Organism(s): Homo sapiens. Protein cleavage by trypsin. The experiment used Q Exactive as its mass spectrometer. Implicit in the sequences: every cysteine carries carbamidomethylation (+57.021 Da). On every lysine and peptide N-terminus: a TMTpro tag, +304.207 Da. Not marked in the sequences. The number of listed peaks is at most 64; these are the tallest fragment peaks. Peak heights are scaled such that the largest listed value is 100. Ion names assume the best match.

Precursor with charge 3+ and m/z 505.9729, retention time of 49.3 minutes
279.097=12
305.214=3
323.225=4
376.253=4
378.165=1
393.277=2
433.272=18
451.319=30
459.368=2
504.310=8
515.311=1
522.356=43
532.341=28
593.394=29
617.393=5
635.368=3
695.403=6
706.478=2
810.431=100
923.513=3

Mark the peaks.
y1 +K = 451.32, y2 +A = 522.36, y3 +A = 593.39, y4 +I = 706.48, b1 +Q = 433.27, b2 +V = 532.34, b3 +Y = 695.40, b4 +D = 810.43, b5 +I = 923.51, b2-NH3 = 515.31, int. YD = 279.10, int. VYD = 378.17, whole tag = 305.21

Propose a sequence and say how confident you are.
QVYDIAAK
Confidence: 0.99
Could also be: nothing close

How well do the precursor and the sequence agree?
Calculated m/z: 505.9724; error: +1.0 ppm.

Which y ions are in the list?
y1, y2, y3 and y4.